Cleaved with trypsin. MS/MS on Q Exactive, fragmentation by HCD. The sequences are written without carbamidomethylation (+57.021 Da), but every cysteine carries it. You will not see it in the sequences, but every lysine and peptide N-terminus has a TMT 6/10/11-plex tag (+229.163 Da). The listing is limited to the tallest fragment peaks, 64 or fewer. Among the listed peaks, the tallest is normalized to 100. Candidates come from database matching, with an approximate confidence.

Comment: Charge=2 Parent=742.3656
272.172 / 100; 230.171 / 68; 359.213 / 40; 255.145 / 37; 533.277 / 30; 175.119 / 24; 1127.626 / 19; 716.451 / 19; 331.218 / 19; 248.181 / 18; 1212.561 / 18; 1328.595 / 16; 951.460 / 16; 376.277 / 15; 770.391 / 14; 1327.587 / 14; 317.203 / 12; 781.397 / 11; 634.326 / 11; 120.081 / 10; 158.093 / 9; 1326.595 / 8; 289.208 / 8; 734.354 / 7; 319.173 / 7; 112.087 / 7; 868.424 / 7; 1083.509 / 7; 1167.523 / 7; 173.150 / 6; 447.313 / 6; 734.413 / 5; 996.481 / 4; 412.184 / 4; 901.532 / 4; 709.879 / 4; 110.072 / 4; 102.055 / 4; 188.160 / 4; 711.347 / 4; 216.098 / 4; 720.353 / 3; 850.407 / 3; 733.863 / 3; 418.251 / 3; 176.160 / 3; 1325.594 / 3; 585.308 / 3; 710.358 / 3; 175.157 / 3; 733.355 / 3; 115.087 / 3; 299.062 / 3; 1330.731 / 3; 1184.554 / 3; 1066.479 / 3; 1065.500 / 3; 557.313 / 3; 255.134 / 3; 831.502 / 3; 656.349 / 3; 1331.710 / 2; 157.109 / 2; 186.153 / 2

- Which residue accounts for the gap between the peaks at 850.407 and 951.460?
  That is a gap of 101.053, so it matches threonine (T) (residue mass 101.048).

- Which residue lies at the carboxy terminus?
  Arginine, written R.

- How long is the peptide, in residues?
  Its length is 11 residues.

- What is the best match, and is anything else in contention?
  * STDTFSQSEPR | very high, 99%

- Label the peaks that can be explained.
  175.119 -> y1; 272.172 -> y2; 850.407 -> y7; 951.460 -> y8; 1066.479 -> y9; 1167.523 -> y10; 317.203 -> b1; 418.251 -> b2; 533.277 -> b3; 634.326 -> b4; 781.397 -> b5; 868.424 -> b6; 996.481 -> b7; 1083.509 -> b8; 1212.561 -> b9; 157.109 -> y1-H2O; 158.093 -> y1-NH3; 255.145 -> y2-NH3; 1065.500 -> b8-H2O; 289.208 -> a1; 733.355 -> parent-H2O²⁺; 216.098 -> SQ internal; 102.055 -> E immonium; 112.087 -> R-NH3 immonium; 120.081 -> F immonium; 230.171 -> intact tag; 733.863 -> parent-H2O²⁺+i